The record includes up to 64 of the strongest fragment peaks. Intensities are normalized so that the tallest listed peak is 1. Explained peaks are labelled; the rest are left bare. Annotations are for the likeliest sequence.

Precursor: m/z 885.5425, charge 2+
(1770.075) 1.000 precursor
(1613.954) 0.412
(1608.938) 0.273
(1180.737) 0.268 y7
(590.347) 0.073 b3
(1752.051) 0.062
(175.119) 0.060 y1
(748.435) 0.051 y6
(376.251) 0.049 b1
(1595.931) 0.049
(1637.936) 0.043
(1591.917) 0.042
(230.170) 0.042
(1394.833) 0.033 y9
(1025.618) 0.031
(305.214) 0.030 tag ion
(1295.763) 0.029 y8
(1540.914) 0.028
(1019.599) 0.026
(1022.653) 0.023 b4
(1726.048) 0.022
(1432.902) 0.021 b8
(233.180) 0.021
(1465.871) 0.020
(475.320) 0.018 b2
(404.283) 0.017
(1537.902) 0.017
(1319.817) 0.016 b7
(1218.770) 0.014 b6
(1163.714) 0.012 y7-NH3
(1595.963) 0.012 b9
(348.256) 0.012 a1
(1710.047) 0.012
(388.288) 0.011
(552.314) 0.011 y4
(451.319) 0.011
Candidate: [TMTpro]-AVDK[TMTpro]PVTLYR
Match probability: 0.99
Other contenders: none in contention
Modifications: a TMTpro tag on the N-terminus and a TMTpro tag on K4
Molecular formula: C69[13C]14H138N16[15N]4O21
Theoretical neutral mass: 1769.0697 Da
Mass error: +0.4 ppm
Backbone bonds with an ion: 8 of 9
Organism: Python bivittatus
Precursor neutral mass: 1769.070 Da
Stretches of unproven order: P5-V6

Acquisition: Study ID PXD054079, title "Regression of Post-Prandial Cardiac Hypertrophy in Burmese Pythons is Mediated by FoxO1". In terms of species, the sample is from Python bivittatus. The sample: material: heart ventricle tissue; mixed: pooled feeding timepoints (TMT multiplex). Proteins were proteolysed with trypsin. Spectra from Q Exactive HF-X. These are deconvoluted peaks, so an ion of higher charge, the precursor included, can appear at its 1+ m/z.